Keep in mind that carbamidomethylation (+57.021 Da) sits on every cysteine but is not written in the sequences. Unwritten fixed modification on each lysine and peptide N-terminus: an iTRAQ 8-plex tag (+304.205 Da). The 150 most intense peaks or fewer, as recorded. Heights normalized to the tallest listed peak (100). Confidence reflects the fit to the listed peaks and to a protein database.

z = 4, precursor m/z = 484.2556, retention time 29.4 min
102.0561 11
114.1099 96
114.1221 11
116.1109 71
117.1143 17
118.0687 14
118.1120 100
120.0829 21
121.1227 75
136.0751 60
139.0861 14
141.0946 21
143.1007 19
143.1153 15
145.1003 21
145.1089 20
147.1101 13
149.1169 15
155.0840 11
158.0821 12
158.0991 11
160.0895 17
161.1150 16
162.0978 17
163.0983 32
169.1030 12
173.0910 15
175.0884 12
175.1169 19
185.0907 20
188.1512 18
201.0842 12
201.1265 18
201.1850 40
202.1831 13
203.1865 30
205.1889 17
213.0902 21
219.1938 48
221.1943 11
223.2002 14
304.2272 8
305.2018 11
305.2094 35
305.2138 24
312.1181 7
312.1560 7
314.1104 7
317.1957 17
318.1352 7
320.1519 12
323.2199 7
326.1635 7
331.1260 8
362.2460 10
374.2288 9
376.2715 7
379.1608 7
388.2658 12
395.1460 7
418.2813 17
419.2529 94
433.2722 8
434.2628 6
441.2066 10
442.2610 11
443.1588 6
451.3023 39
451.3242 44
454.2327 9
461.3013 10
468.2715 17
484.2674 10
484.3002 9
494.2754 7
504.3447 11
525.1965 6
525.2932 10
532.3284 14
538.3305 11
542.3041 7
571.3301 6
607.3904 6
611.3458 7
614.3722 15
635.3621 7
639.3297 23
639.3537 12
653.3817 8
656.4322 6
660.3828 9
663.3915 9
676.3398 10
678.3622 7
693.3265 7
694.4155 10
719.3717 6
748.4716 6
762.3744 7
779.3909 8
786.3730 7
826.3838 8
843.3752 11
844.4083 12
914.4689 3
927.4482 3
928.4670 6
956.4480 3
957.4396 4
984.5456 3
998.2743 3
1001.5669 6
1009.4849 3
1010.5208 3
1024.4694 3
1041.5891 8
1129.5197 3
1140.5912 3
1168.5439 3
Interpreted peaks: [(114.1099, "tag reporter"), (114.1221, "tag reporter"), (116.1109, "tag reporter"), (117.1143, "tag reporter"), (118.1120, "tag reporter"), (121.1227, "tag reporter"), (136.0751, "imm Y"), (305.2094, "whole tag"), (451.3242, "y1"), (468.2715, "b1"), (525.2932, "b2"), (611.3458, "a3"), (635.3621, "y3-H2O"), (639.3297, "b3"), (653.3817, "y3"), (779.3909, "b5-CH4SO"), (786.3730, "b4"), (826.3838, "b5-NH3"), (1168.5439, "b8")]
Candidate: YGNM(ox)GLPDIDSK [probable]
Modifications: oxidation on M4 | Chemical formula: C70[13C]14H136N20[15N]2O27S | Theoretical neutral mass: 1933.0076 Da | Precursor mass error: -7.4 ppm | Bonds covered: 7 of 11 | Protein match: Unc-93 homolog B1, TLR signaling regulator (UNC93B1, A0ABI7YTN9) | Position in protein: 99-110 | Taxon: Felis catus | Neutral mass: 1932.993 Da

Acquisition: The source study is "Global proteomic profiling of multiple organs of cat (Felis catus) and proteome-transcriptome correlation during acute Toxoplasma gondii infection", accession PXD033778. The sample was taken from Felis catus. Conditions of this sample: time: 7 days post-infection. Protein digestion was performed with trypsin. Data were collected on TripleTOF 5600.